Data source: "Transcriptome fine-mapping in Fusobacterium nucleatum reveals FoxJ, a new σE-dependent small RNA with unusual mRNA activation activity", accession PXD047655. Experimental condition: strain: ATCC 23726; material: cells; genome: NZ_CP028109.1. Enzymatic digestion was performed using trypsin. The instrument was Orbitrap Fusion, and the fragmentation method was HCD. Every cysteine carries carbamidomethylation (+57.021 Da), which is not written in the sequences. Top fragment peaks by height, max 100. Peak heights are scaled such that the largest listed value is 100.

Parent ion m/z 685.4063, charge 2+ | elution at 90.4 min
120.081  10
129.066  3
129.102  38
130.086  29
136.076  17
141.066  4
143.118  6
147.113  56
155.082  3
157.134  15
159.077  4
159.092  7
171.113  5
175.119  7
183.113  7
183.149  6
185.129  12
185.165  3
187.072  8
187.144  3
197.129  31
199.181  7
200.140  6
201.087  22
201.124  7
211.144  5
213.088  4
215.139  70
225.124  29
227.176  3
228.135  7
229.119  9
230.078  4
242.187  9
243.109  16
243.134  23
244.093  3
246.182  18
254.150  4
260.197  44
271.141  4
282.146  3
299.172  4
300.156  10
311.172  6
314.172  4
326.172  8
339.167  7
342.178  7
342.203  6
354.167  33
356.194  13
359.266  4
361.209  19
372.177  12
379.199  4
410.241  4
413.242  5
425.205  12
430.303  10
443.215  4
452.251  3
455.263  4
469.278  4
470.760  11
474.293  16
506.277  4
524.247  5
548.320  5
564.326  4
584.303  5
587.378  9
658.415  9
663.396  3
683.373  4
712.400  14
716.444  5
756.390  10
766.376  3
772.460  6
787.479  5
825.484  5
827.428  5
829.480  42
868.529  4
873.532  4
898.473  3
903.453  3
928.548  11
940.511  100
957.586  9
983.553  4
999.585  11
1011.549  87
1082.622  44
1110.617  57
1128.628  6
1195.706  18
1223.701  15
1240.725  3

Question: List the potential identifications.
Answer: AILREELDAVLK
Probability: 0.99

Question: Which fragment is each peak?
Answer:
b8: 940.511
b9: 1011.549
b10: 1110.617
y1: 147.113
a10: 1082.622
y2: 260.197
y1-H2O: 129.102
internal EEL-H2O: 354.167
y1-NH3: 130.086
a11: 1195.706
a2: 157.134
b11: 1223.701
b6: 712.400
internal EEL: 372.177
b2: 185.129
b8++: 470.760
internal LDA: 300.156
y4: 430.303
y6: 658.415
y2-H2O: 242.187
b7: 825.484
b7++: 413.242
a9: 983.553
y3: 359.266
b9++: 506.277